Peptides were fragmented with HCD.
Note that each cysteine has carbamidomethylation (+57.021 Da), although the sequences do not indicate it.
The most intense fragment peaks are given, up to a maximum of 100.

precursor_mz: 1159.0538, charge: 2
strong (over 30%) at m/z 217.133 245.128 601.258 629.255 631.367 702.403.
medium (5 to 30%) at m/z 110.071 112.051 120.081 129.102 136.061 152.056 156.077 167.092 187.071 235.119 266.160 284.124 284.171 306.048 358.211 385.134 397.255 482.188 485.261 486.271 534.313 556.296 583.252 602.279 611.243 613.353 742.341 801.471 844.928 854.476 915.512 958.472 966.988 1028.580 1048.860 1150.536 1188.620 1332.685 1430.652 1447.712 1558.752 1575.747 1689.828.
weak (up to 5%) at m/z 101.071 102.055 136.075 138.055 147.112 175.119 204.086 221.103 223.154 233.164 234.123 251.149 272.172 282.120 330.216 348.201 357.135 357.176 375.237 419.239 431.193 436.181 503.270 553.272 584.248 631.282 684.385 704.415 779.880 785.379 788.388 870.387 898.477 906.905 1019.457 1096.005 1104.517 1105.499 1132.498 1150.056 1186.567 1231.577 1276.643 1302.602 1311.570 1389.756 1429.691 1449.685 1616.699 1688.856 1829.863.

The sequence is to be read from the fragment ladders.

Converting the precursor at m/z 1159.0538 (2+) to neutral mass gives 2316.093 Da.

y series, C-terminal residue first, counted from water plus a proton (19.018):
y1 147.112: +128.094 = K
y2 284.171: +137.059 = H
y3 397.255: +113.084 = L/I
y4 534.313: +137.058 = H
y5 631.367: +97.054 = P
y6 702.403: +71.036 = A
y7 801.471: +99.068 = V
y8 915.512: +114.041 = N
y10 1188.620: +273.108 = a gap (could be C(+57.02) + L/I, or S + W, in either order)
y12 1332.685: +144.065 = a gap (could be G + S, in either order)
y13 1447.712: +115.027 = D
y15 1688.856: +241.144 = a gap (could be L/I + Q, in either order)
The whole peptide (MH+) lies 628.24 above the last y ion, matching unidentified residues

We read the b series from the N-terminus, starting from a proton (1.007):
b? 385.134: +384.127 = unidentified residues
b? 482.188: +97.054 = P
b? 629.255: +147.067 = F
b? 742.341: +113.086 = L/I

Between the cleavages of b 742.341 and y 1447.712, by the precursor mass: 128.05 = Q

So far the sequence reads (384.127 Da)PFLQD(144.065 Da)(273.108 Da)NVAPHLHK, with masses in place of the unread parts. Read L as L or I.

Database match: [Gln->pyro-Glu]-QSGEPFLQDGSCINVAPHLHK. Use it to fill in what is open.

- [Gln->pyro-Glu]-QSGE: calculated 384.128, observed 384.127
- GS: calculated 144.053, observed 144.065
- C[Carbamidomethyl]I: calculated 273.115, observed 273.108
Peptide mass: 2316.096 Da (calculated).

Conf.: high, 99%
Annotated peaks:
m/z 101.071: imm Q
m/z 102.055: imm E
m/z 110.071: imm H
m/z 120.081: imm F
m/z 129.102: y1-H2O
m/z 147.112: y1
m/z 187.071: int GE
m/z 217.133: int PF-CO
m/z 223.154: int HL-CO
m/z 235.119: int PH
m/z 245.128: int PF
m/z 251.149: int HL
m/z 266.160: y2-H2O
m/z 284.124: int GEP
m/z 284.171: y2
m/z 348.201: int PHL
m/z 357.176: int LQD
m/z 358.211: int PFL
m/z 385.134: b4
m/z 397.255: y3
m/z 419.239: int APHL
m/z 431.193: int GEPF
m/z 482.188: b5
m/z 485.261: int PHLH
m/z 486.271: int PFLQ
m/z 534.313: y4
m/z 601.258: a6
m/z 611.243: b6-H2O
m/z 629.255: b6
m/z 631.367: y5
m/z 702.403: y6
m/z 742.341: b7
m/z 779.880: y14-NH3++
m/z 788.388: y14++
m/z 801.471: y7
m/z 844.928: y15++
m/z 915.512: y8
m/z 958.472: y17-NH3++
m/z 966.988: y17++
m/z 1150.056: precursor-H2O++
m/z 1150.536: precursor-NH3++
m/z 1188.620: y10
m/z 1332.685: y12
m/z 1429.691: y13-H2O
m/z 1447.712: y13
m/z 1558.752: y14-NH3
m/z 1688.856: y15